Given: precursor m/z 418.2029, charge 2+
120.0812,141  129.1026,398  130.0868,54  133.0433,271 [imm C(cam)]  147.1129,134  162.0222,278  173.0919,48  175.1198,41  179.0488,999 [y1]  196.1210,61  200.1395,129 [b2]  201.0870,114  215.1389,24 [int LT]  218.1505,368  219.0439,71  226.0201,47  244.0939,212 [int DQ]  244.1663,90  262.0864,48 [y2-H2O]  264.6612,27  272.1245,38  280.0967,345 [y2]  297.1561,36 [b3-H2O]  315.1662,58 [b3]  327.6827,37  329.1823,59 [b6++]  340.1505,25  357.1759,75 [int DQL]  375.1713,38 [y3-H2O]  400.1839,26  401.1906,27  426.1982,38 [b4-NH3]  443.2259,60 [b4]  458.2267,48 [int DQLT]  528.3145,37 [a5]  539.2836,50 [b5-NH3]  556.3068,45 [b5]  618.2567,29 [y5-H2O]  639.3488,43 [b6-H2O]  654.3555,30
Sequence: AKDQLTC(+57.02) 98%
Chemical formula: C33H58N10O13S; Calculated mass: 834.3906 Da; Matched intensity: 56%; Observed mass: 834.391 Da; Specificity: one end was not made by the enzyme; Stretches of unproven order: A1-K2

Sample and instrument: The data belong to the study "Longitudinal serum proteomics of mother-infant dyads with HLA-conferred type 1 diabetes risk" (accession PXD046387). The sample was obtained from Homo sapiens. Experimental condition: material: serum; clinical group: HLA-conferred type 1 diabetes risk; time: time of delivery. Protease used: trypsin. Mass spectrometer: Q Exactive HF. Fragmentation method: HCD.